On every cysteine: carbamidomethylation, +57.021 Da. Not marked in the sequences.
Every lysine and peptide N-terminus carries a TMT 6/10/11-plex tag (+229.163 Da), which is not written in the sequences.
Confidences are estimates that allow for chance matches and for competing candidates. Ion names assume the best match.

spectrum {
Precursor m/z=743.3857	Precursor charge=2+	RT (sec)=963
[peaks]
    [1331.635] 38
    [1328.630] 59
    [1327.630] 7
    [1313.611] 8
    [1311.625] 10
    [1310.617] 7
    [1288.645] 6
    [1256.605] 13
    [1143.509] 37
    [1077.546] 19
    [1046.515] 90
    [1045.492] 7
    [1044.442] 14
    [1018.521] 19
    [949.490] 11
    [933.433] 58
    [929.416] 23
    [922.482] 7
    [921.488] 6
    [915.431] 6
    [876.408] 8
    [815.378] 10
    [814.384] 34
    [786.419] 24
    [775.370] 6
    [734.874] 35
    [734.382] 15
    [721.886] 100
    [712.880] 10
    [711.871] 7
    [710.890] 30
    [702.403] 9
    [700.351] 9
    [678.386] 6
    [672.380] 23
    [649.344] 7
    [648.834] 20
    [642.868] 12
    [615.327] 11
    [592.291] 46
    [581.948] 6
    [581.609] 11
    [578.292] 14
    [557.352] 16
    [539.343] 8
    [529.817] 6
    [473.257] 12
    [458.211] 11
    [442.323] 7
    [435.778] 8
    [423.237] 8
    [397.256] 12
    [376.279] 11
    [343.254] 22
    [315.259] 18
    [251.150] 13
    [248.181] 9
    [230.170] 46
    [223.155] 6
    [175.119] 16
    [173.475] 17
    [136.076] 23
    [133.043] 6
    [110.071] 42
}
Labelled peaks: intact tag (230.170) | y9 (1143.509) | parent-17^2 (734.874) | y6 (814.384) | b5 (786.419) | b4 (672.380) | y7 (929.416) | immonium Y (136.076) | b1 (343.254) | b7 (1077.546) | a1 (315.259) | y1 (175.119) | b3 (557.352) | parent-18^2 (734.382) | y8 (1044.442) | b6 (949.490) | y5 (700.351) | b3-18 (539.343) | b2 (442.323) | a6 (921.488)
Rank 1: IVN[+0.9840]DNYQYAR
Confidence: 0.90
Mods: deamidation on N3
Formula: C63[13C]4H101N16[15N]O21
Mass error: +7.1 ppm
Bonds covered: 8 of 9
Source protein: Nucleolar protein 56 (CHLRE_12g525200v5, A0A2K3D4E7)
Residues: 205-214
Neutral mass: 1484.757 Da
Order not shown by the fragments: Y8-A9

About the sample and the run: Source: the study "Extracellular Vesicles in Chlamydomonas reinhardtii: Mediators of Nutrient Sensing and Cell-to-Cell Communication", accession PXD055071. Material from Chlamydomonas reinhardtii was analysed. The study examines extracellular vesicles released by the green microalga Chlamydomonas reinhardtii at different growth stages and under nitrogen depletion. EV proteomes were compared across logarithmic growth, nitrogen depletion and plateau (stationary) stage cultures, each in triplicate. Conditions of this sample: material: extracellular vesicles from culture medium. Enzyme: trypsin. Spectra were acquired by HCD fragmentation; the instrument was Orbitrap Fusion.